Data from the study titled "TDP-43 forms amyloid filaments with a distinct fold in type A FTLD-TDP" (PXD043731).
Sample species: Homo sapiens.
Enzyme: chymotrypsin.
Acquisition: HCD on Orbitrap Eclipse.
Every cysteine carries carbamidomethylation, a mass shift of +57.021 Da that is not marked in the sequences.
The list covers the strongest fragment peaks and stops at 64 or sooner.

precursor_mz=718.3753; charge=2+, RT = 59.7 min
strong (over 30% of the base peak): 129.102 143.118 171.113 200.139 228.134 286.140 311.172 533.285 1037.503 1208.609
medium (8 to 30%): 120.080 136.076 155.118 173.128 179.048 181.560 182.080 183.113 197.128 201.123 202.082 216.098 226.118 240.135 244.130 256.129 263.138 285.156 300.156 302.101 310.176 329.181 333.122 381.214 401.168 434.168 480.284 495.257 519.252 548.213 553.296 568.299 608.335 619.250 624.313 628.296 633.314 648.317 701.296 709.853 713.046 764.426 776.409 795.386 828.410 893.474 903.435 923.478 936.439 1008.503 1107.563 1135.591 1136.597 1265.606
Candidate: NLTVDEGVQVAKY (confidence 99%)
Modifications: none | Chemical formula: C63H102N16O22 | Calculated monoisotopic mass: 1434.7355 Da | Mass error: +0.4 ppm | Backbone bonds with an ion: 10 of 12 | Source protein: General transcription and DNA repair factor IIH helicase subunit XPD (ERCC2, P18074) | Protein's organism: Homo sapiens | Residues whose order the peaks leave open: N1-L2, G7-V8
Peak annotations:
136.08 → imm Y
182.08 → y1
200.14 → a2
228.13 → b2
285.16 → int GVQ
286.14 → int EGV
302.10 → int DEG
310.18 → y2
311.17 → b3-H2O
329.18 → b3
381.21 → y3
401.17 → int VDEG
480.28 → y4
608.34 → y5
709.85 → precursor-NH3++
764.43 → y7
828.41 → b8
893.47 → y8
1008.50 → y9
1107.56 → y10
1208.61 → y11